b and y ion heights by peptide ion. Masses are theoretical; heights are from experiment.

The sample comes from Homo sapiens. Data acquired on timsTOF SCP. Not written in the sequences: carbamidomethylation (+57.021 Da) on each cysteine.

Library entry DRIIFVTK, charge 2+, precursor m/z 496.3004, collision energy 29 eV
peak 248.160 / 27 "y2"
peak 347.229 / 10 "y3"
peak 385.219 / 13 "b3"
peak 494.297 / 17 "y4"
peak 498.303 / 52 "b4"
peak 607.381 / 16 "y5"
peak 645.372 / 84 "b5"
peak 720.465 / 26 "y6"
peak 744.440 / 100 "b6"
peak 845.488 / 43 "b7"

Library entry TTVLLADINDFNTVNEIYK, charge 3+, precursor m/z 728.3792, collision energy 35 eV
peak 415.255 / 50 "b4"
peak 666.346 / 44 "y5"
peak 714.403 / 54 "b7"
peak 765.414 / 42 "y6"
peak 866.462 / 66 "y7"
peak 941.483 / 100 "y16²⁺"
peak 980.505 / 22 "y8"

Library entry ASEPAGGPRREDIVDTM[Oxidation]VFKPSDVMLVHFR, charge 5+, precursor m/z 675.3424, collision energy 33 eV
peak 230.127 / 90 "y3²⁺"
peak 322.187 / 47 "y2"
peak 336.203 / 89 "y5²⁺"
peak 401.723 / 92 "y6²⁺"
peak 459.246 / 88 "y3"
peak 552.287 / 47 "y9²⁺"
peak 558.315 / 39 "y4"
peak 600.813 / 100 "y10²⁺"
peak 612.292 / 69 "b12²⁺"
peak 664.861 / 59 "y11²⁺"
peak 671.399 / 34 "y5"
peak 775.882 / 51 "b15²⁺"
peak 802.439 / 58 "y6"
peak 826.405 / 77 "b16²⁺"
peak 911.971 / 58 "y15²⁺"
peak 969.484 / 72 "y16²⁺"
peak 1103.567 / 49 "y9"